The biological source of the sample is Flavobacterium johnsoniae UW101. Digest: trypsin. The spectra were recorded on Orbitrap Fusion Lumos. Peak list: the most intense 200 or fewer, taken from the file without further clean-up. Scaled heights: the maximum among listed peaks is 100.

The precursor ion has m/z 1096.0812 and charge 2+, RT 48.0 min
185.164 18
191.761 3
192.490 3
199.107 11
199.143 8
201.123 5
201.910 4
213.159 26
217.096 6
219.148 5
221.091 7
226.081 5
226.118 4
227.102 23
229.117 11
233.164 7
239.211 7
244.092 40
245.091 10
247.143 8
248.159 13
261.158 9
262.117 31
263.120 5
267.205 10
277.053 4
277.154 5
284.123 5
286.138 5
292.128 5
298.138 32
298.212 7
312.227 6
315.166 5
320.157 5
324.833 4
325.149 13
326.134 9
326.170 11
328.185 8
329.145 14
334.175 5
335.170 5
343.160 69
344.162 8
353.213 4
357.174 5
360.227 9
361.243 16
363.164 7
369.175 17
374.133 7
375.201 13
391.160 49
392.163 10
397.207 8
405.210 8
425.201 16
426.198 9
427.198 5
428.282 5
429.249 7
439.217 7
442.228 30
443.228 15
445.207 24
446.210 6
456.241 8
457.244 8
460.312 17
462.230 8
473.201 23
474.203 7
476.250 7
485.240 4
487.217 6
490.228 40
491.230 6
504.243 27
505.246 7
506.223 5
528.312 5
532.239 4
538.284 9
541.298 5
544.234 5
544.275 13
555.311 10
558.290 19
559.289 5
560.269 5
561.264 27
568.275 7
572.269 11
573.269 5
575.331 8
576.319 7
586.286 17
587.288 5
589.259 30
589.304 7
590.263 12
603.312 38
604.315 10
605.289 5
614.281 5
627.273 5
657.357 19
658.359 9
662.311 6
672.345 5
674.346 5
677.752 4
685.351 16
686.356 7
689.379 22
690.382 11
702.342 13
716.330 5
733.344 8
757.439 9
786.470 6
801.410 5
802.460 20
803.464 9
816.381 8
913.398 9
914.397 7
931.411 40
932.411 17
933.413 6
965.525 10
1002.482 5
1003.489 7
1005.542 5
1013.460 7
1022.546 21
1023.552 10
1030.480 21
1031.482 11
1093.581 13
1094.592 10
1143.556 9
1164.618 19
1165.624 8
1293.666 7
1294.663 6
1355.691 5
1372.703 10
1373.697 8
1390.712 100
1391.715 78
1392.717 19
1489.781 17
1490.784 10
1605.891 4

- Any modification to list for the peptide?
  No.

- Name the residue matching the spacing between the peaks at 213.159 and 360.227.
  Spacing 147.068 -> phenylalanine (F), residue mass 147.068.

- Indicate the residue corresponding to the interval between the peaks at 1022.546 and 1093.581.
  The distance between the peaks is 71.035, which fits the residue mass of alanine (A), 71.037.

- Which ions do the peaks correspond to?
    185.164 a2
  213.159 b2
  248.159 y2
  292.128 int AGY
  298.138 int PEA
  325.149 int NEV-H2O
  326.170 int VPE
  328.185 int EVV
  329.145 int NDV
  334.175 int GYI
  343.160 int NEV
  344.162 int NEV M+1
  360.227 b3
  361.243 y3
  363.164 int AAGY
  369.175 int PEAA
  375.201 int LFN
  391.160 int FNE
  392.163 int FNE M+1
  397.207 int VPEA
  405.210 int AGYI
  426.198 int PEAAG
  427.198 int PEAAG M+1
  442.228 int NEVV
  443.228 int NEVV M+1
  457.244 b4-NH3
  460.312 y4
  490.228 int FNEV
  491.230 int FNEV M+1
  504.243 int LFNE
  505.246 int LFNE M+1
  506.223 int YIND
  538.284 y10-H2O^2
  575.331 y5
  586.286 b5-NH3
  587.288 b5-NH3 M+1
  589.259 int PEAAGY
  590.263 int PEAAGY M+1
  603.312 b5
  604.315 b5 M+1
  672.345 y6-NH3
  685.351 b6-NH3
  686.356 b6-NH3 M+1
  689.379 y6
  690.382 y6 M+1
  802.460 y7
  803.464 y7 M+1
  965.525 y8
  1022.546 y9
  1023.552 y9 M+1
  1093.581 y10
  1094.592 y10 M+1
  1164.618 y11
  1165.624 y11 M+1
  1293.666 y12
  1294.663 y12 M+1
  1372.703 y13-H2O
  1373.697 y13-H2O M+1
  1390.712 y13
  1391.715 y13 M+1
  1392.717 y13 M+2
  1489.781 y14
  1490.784 y14 M+1

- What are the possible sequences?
  VLFNEVVPEAAGYINDVLTK
Reliability: 0.99

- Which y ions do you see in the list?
  y2, y3, y4, y5, y6, y7, y8, y9, y10, y11, y12, y13 and y14.

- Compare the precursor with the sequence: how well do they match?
  Error -4.3 ppm vs. calculated m/z 1096.0859.

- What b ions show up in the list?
  b2, b3 and b5.

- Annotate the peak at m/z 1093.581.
  What appears at m/z 1093.581 is y10, namely the last 10 residues (AGYINDVLTK), charge 1+.